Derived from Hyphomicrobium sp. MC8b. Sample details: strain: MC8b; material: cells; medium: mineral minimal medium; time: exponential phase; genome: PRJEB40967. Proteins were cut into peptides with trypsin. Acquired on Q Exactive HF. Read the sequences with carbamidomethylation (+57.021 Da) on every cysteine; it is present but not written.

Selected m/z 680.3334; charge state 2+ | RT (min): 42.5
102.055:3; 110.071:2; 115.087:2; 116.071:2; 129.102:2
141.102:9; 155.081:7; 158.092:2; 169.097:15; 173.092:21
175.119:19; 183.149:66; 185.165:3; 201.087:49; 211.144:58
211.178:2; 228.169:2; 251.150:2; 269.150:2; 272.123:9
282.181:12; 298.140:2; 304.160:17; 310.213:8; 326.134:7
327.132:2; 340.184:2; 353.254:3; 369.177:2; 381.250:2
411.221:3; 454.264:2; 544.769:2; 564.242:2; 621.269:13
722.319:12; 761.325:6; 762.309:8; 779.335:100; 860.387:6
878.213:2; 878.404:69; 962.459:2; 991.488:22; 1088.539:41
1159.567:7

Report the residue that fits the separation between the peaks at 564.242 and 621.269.
The observed gap, 57.027, agrees with the residue mass of glycine (G), 57.021.

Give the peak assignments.
175.119 y1 +R, 304.160 y2 +E, 564.242 y4 +ME, 621.269 y5 +G, 722.319 y6 +T, 779.335 y7 +G, 878.404 y8 +V, 991.488 y9 +L, 1088.539 y10 +P, 544.769 y10++, 1159.567 y11 +A, 201.087 b2 +AE, 272.123 b3 +A, 369.177 b4 +P, 158.092 y1-NH3, 761.325 y7-H2O, 762.309 y7-NH3, 860.387 y8-H2O, 173.092 a2, 141.102 AP-CO internal, 169.097 AP internal, 183.149 PL-CO internal, 211.144 PL internal, 282.181 APL internal, 298.140 EAP internal, 310.213 PLV internal, 381.250 APLV internal, 411.221 EAPL internal, 102.055 imm(E)

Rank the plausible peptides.
1. AEAPLVGTGMEER (confidence 99%)

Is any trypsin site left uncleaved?
Count: 0.

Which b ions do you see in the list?
b2, b3 and b4.

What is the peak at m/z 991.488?
The ion observed at m/z 991.488 is y9. It represents the last 9 residues (LVGTGMEER), charge 1+.